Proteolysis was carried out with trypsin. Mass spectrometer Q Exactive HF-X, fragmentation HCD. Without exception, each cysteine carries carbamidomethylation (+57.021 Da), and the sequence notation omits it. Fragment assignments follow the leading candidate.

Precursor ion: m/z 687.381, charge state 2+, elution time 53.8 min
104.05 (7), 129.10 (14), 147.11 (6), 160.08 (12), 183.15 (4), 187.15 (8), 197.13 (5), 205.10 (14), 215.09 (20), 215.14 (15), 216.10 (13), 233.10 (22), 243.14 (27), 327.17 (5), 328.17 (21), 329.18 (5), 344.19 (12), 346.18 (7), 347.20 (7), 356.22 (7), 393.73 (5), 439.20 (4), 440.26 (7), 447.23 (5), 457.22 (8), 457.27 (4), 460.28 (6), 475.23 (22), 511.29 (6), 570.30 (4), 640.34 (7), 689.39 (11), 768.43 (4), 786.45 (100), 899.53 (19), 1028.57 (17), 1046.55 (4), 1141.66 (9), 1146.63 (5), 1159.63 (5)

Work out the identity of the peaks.
147.11 = y1 | 347.20 = y3 | 460.28 = y4 | 689.39 = y7 | 786.45 = y8 | 393.73 = y8²⁺ | 899.53 = y9 | 1028.57 = y10 | 1141.66 = y11 | 233.10 = b2 | 346.18 = b3 | 475.23 = b4 | 129.10 = y1-H2O | 768.43 = y8-H2O | 215.09 = b2-H2O | 328.17 = b3-H2O | 457.22 = b4-H2O | 570.30 = b5-H2O | 205.10 = a2 | 447.23 = a4 | 187.15 = internal TI-CO | 197.13 = internal TI-H2O | 215.14 = internal TI | 243.14 = internal IE | 327.17 = internal PGTA | 344.19 = internal TIE | 356.22 = internal IEL | 457.27 = internal TIEL | 511.29 = internal PGTALA | 104.05 = Imm-M

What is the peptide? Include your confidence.
MTIELPGTALAEK (confidence 0.99)